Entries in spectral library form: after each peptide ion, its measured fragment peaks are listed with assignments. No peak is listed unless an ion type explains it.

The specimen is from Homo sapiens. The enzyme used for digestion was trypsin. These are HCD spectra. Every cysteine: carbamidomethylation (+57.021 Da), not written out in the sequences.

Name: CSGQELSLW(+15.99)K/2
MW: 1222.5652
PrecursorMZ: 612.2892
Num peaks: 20
86.097 100 immonium L/I
101.072 8 immonium Q
129.102 35 y1-H2O
130.086 18 y1-NH3
133.043 45 a1
147.113 30 y1
220.075 35 a2
248.069 29 b2
287.081 9 b3-H2O
305.091 13 b3
331.176 77 y2-H2O
349.187 19 y2
462.274 14 y3
549.305 35 y4
603.285 15 p-H2O(2+)
662.387 21 y5
744.291 11 b7-H2O
791.430 22 y6
976.516 39 y8
1063.538 24 y9
Confidence in the match: highly likely